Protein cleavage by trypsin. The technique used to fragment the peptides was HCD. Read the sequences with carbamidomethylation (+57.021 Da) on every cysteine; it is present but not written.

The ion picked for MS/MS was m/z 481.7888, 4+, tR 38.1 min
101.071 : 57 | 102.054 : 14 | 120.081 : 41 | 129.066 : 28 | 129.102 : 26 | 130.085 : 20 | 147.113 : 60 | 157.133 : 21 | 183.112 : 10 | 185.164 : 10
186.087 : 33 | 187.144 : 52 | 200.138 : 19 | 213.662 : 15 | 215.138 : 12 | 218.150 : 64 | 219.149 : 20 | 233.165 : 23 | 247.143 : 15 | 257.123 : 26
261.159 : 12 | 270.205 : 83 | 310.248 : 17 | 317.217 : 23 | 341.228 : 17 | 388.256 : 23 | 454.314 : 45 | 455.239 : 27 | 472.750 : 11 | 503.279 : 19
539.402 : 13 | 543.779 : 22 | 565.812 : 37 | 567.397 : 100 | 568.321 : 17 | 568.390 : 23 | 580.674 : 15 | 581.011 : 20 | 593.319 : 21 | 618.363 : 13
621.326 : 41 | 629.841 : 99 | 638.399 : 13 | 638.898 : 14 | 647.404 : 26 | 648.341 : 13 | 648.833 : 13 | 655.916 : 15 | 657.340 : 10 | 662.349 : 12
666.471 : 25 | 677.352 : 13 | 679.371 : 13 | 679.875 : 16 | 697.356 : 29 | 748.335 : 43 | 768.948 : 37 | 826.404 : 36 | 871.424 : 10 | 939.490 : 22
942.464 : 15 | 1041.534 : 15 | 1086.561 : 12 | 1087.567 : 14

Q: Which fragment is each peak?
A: {"y(1) +K": 147.113, "y(2) +A": 218.150, "y(3) +V": 317.217, "y(4) +A": 388.256, "y(5) +D": 503.279, "y(10)++": 565.812, "y(11)++ +Q": 629.841, "y(12)++ +V": 679.371, "y(15)+++ +RIL": 580.674, "y(16)+++ +I": 618.363, "b(3) +AIR": 341.228, "b(4) +I": 454.314, "b(5) +L": 567.397, "b(6) +V": 666.471, "b(11)++": 647.404, "b(13)++ +QD": 768.948, "y(1)-H2O": 129.102, "y(1)-NH3": 130.085, "y(2)-H2O": 200.138, "y(11)-NH3++": 621.326, "b(4)-NH3++": 219.149, "b(11)-H2O++": 638.399, "b(11)-NH3++": 638.898, "a(2)": 157.133, "a(5)": 539.402, "internal LT-CO": 187.144, "internal LT": 215.138, "immonium Q": 101.071, "immonium E": 102.054, "y(15)+++ 13C": 581.011, "y(12)++ 13C": 679.875}

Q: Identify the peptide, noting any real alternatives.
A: AIRILVQERLTQDAVAK, firm

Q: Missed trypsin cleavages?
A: missed=2; after R3 and R9.

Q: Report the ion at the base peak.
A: That's b(5) at m/z 567.397, in other words the first 5 residues (AIRIL), charge 1+.

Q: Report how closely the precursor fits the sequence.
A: Theory gives m/z 481.7889; the error is then -0.2 ppm.

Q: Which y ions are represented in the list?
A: y1, y2, y3, y4, y5, y10, y11, y12, y15 and y16.